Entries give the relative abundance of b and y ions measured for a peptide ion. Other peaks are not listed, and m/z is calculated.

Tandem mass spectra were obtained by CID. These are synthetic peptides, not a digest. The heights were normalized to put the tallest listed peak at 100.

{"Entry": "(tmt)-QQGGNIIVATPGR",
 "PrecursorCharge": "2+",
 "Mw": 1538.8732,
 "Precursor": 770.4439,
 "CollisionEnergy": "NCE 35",
 "mz_values": [329.193, 358.229, 413.761, 430.241, 470.782, 486.287, 501.278, 543.309, 600.330, 713.430, 714.373, 826.515, 827.457, 940.557, 997.579, 1039.610, 1054.600, 1110.647, 1182.659, 1211.695, 1365.769],
 "intensity_values": [35, 53, 5, 18, 16, 36, 33, 13, 54, 36, 64, 19, 93, 100, 18, 72, 72, 53, 70, 57, 14],
 "annotation": ["y3", "b1", "y8++", "y4", "y9++", "b2", "y5", "b3", "b4", "y7", "b5", "y8", "b6", "y9", "y10", "b8", "y11", "b9", "y12", "b10", "b12"]}

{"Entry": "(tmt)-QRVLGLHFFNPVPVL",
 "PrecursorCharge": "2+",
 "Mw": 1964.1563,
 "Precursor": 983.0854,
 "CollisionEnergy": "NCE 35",
 "mz_values": [328.223, 514.330, 517.327, 524.344, 590.861, 613.398, 638.387, 664.395, 721.417, 726.482, 769.943, 783.504, 804.475, 819.478, 868.004, 896.588, 917.538, 932.524, 1033.647, 1069.583, 1180.715, 1239.688, 1327.784, 1441.827, 1451.841, 1637.948],
 "intensity_values": [3, 1, 4, 2, 6, 1, 2, 4, 51, 5, 45, 2, 2, 100, 5, 10, 27, 2, 7, 4, 5, 2, 6, 10, 1, 9],
 "annotation": ["y3", "b2", "b7++", "y5", "b8++", "b3", "y6", "b9++", "b10++", "b4", "b11++", "b5", "y14++", "b12++", "b13++", "b6", "b14++", "y8", "b7", "y9", "b8", "y11", "b9", "b10", "y13", "b12"]}

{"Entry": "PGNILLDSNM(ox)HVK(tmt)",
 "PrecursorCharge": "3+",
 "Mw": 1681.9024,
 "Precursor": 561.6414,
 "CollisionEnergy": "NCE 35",
 "mz_values": [269.124, 306.705, 376.276, 380.223, 382.208, 437.244, 475.344, 480.760, 495.293, 538.274, 594.816, 604.790, 608.377, 612.403, 651.358, 654.324, 707.900, 723.404, 764.921, 793.432],
 "intensity_values": [13, 2, 33, 2, 13, 3, 13, 36, 11, 24, 60, 5, 6, 7, 100, 5, 10, 8, 16, 17],
 "annotation": ["b3", "y3++", "y1", "y4++", "b4", "y5++", "y2", "y6++", "b5", "y7++", "y8++", "b11++", "b6", "y3", "y9++", "b12++", "y10++", "b7", "y11++", "y12++"]}

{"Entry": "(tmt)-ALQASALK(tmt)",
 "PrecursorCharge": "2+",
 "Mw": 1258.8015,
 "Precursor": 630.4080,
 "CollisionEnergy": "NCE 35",
 "mz_values": [301.207, 376.276, 414.291, 489.360, 542.350, 560.397, 613.387, 647.429, 700.419, 718.466, 771.456, 846.525, 884.540, 959.609],
 "intensity_values": [70, 66, 61, 46, 96, 39, 55, 69, 36, 100, 44, 67, 43, 75],
 "annotation": ["b1", "y1", "b2", "y2", "b3", "y3", "b4", "y4", "b5", "y5", "b6", "y6", "b7", "y7"]}